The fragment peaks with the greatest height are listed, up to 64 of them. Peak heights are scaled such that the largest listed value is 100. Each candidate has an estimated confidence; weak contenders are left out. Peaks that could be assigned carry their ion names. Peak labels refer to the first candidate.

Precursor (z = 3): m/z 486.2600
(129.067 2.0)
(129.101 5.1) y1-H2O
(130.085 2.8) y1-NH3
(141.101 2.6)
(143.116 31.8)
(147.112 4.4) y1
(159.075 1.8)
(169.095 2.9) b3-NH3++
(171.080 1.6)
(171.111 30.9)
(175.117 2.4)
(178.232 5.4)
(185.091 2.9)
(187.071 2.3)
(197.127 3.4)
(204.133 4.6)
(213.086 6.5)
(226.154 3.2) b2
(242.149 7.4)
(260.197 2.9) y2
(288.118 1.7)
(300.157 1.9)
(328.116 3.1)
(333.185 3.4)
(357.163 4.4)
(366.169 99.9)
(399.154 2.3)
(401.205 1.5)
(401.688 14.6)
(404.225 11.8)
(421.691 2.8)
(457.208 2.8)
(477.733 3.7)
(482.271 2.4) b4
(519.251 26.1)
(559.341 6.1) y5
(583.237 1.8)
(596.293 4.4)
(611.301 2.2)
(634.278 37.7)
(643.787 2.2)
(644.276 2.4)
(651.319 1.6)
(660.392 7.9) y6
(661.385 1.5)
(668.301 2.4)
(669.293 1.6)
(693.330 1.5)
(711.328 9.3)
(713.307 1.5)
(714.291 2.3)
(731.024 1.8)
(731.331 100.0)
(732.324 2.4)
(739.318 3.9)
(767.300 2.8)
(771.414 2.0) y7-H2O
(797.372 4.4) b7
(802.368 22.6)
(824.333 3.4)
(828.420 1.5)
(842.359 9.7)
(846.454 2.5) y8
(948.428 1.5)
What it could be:
#1 KPQQEGETGEIIK - 0.90
Elemental formula: C62H105N17O23
Explained intensity: 8%
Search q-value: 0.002
Precursor neutral mass: 1455.758 Da

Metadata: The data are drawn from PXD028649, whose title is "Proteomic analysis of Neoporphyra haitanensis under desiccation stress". Source organism: Pyropia haitanensis. The sample: material: thalli; treatment: desiccation to 5% relative water content. The digestion used trypsin. MS instrument: Orbitrap Fusion Lumos | fragmentation: HCD.